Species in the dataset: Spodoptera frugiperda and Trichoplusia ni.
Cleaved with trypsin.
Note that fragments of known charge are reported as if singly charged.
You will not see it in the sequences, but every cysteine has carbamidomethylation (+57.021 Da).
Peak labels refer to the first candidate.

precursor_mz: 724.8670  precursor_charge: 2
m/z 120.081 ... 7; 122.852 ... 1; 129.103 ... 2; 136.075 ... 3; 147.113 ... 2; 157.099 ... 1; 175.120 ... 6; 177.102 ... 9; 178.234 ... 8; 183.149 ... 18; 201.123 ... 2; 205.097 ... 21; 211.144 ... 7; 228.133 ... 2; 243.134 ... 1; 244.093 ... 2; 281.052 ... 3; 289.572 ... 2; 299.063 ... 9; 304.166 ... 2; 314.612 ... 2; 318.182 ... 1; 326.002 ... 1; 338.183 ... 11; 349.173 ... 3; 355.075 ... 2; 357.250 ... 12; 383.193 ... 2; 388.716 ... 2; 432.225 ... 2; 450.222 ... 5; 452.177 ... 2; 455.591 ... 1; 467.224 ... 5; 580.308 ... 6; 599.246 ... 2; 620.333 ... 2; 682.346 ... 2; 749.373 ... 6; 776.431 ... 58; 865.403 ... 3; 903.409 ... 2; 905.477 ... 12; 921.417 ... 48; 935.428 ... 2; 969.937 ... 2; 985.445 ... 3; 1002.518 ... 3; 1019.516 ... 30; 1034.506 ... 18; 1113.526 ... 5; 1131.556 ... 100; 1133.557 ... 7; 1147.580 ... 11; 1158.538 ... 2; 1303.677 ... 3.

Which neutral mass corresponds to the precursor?
That works out to 1447.719 Da: (m/z − 1.00728) × 2.

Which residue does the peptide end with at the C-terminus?
Lysine, K.

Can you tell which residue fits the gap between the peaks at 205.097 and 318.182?
The match is leucine or isoleucine (L/I): gap 113.085, residue mass 113.084.

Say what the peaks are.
{"y1 +K": 147.11, "y3 +SD": 349.17, "y4 +T": 450.22, "y6 +GL": 620.33, "y7 +E": 749.37, "y9 +GD": 921.42, "y10 +I": 1034.51, "y11 +P": 1131.56, "b2 +GF": 205.10, "b3 +I": 318.18, "y1-H2O": 129.10, "y9-H2O": 903.41, "a2": 177.10, "int IP-CO": 183.15, "int IP": 211.14, "int PIGD": 383.19, "immonium F": 120.08}

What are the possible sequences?
GFIPIGDEGLTSDK [near certain]